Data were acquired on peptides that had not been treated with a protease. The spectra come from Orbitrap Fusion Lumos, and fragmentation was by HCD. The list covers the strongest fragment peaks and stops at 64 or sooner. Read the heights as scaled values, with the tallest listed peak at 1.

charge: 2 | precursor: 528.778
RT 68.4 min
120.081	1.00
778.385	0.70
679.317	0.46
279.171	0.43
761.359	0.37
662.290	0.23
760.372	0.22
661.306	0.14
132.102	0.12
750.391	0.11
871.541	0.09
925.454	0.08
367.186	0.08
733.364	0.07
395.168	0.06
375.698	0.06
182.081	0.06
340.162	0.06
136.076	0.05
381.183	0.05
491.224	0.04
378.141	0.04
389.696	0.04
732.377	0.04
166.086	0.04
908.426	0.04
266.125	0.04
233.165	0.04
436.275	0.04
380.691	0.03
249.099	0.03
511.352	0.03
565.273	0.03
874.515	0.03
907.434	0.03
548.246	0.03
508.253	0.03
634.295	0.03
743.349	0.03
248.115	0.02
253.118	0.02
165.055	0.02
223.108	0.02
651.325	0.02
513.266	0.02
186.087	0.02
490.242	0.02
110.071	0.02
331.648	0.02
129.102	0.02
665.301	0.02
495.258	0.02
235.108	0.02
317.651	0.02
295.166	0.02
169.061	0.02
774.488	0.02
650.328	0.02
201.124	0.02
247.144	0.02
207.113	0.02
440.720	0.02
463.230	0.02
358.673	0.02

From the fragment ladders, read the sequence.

The precursor appears at m/z 528.778 with charge 2+; its neutral mass is 1055.541 Da.

Start at 1.007 (a proton) and follow the b series from the N-terminus:
b2 266.125: +265.118 = possibly H + Q (order not shown)
b3 395.168: +129.043 = E
b4 508.253: +113.085 = L/I
b5 565.273: +57.020 = G
b6 679.317: +114.044 = N
b7 778.385: +99.068 = V
b8 925.454: +147.069 = F
Whole peptide (MH+, less water) minus the last b ion: 113.08 = L/I

What the steps support is <gap 265.118>ELGNVFL; they leave the rest open. L = Leu or Ile.

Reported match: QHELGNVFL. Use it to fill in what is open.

265.118 = QH (calculated 265.117)
Peptide mass: 1055.540 Da (calculated).

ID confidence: secure
Interpreted peaks:
- H immonium, 110.071
- F immonium, 120.081
- y1, 132.102
- VF internal, 247.144
- b2-H2O, 248.115
- b2-NH3, 249.099
- b2, 266.125
- y2, 279.171
- b6-NH3 2+, 331.648
- b6 2+, 340.162
- b3-NH3, 378.141
- b7-H2O 2+, 380.691
- b7-NH3 2+, 381.183
- b7 2+, 389.696
- b3, 395.168
- b8 2+, 463.230
- b4-H2O, 490.242
- b4-NH3, 491.224
- b4, 508.253
- b5-NH3, 548.246
- b5, 565.273
- a6, 651.325
- b6-H2O, 661.306
- b6-NH3, 662.290
- b6, 679.317
- a7, 750.391
- b7-H2O, 760.372
- b7-NH3, 761.359
- b7, 778.385
- b8-NH3, 908.426
- b8, 925.454